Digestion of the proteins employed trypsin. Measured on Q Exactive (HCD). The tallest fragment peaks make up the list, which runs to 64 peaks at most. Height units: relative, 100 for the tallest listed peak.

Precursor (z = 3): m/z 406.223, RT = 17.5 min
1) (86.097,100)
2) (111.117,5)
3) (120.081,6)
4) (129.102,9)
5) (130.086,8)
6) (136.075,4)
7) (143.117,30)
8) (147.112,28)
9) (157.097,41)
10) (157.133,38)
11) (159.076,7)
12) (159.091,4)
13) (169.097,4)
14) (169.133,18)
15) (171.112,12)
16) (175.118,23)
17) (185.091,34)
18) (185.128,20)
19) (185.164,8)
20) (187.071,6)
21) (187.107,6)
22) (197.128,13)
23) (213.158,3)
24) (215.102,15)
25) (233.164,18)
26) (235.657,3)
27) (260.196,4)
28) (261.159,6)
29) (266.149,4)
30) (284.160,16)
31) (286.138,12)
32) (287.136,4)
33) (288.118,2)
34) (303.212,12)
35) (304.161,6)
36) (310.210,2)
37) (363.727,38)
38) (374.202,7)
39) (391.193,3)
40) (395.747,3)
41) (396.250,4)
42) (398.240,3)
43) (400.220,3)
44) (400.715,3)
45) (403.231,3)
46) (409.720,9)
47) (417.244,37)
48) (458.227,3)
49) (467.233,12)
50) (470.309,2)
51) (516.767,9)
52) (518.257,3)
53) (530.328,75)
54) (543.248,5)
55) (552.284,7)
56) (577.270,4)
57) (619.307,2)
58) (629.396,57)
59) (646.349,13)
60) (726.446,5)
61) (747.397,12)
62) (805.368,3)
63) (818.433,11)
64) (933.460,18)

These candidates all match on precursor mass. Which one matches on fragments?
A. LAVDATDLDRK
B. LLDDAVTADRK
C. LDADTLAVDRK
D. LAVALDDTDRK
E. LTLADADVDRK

Option A.

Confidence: near certain, 99%
Fragment assignments:
86.097  immonium L/I
129.102  y1-H2O
130.086  y1-NH3
147.112  y1
157.133  a2
185.128  b2
286.138  int(AVD)
288.118  int(DAT)
303.212  y2
374.202  y6^2
400.220  parent-H2O^3
400.715  y7-H2O^2
409.720  y7^2
458.227  y8-H2O^2
467.233  y8^2
516.767  y9^2
552.284  y10^2
646.349  y5
747.397  y6
818.433  y7
933.460  y8